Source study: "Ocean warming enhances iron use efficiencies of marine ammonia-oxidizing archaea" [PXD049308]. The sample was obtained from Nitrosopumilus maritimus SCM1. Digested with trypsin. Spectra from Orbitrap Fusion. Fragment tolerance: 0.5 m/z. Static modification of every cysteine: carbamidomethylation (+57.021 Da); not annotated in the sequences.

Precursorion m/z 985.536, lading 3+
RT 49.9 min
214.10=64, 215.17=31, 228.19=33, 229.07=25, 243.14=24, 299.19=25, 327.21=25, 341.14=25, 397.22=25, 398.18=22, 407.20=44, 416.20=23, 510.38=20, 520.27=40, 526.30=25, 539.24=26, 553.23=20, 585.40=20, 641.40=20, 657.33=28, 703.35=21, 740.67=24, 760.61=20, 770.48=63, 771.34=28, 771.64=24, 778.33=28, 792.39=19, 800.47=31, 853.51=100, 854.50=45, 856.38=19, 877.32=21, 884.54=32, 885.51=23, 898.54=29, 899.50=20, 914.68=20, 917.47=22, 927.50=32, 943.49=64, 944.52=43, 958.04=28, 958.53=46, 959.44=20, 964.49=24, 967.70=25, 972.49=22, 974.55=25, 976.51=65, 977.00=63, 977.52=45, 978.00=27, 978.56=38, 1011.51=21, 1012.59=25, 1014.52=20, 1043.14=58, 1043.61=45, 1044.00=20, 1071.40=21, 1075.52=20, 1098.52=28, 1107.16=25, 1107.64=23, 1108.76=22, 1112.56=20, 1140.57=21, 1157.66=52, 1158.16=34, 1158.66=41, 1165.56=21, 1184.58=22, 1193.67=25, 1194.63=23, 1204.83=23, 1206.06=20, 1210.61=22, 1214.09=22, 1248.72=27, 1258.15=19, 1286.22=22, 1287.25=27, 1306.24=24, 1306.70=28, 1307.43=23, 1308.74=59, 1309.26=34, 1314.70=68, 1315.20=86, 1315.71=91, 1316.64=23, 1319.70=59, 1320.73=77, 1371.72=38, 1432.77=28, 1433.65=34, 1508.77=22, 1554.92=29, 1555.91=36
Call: GGVIGGSLTQGIFNVGDEIEIKPGILNEK
Confidence in the match: firm, 99%
Other possibilities: none
Monoisotopic mass: 2953.5761 Da | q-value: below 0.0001 | From protein: protein-synthesizing GTPase (Nmar_0072, A9A111) | Protein positions: 244-272 | Taxon: Nitrosopumilus maritimus | Residues whose order the peaks leave open: G1-V3, N14-V15, G16-I19, P23-K29
Peak annotations: 214.10 is b3, 327.21 is b4, 641.40 is b8, 770.48 is y7, 771.34 is y7 13C, 884.54 is y16²⁺, 898.54 is y8, 899.50 is y8 13C, 914.68 is y26³⁺, 927.50 is b11, 958.04 is y17²⁺, 972.49 is b20²⁺, 1011.51 is y9, 1012.59 is a12, 1014.52 is y18²⁺, 1043.14 is y19²⁺, 1107.16 is y20²⁺, 1140.57 is y10, 1157.66 is y21²⁺, 1214.09 is y22²⁺, 1258.15 is y23²⁺, 1286.22 is y24²⁺, 1314.70 is y25²⁺, 1371.72 is y26²⁺, 1554.92 is y14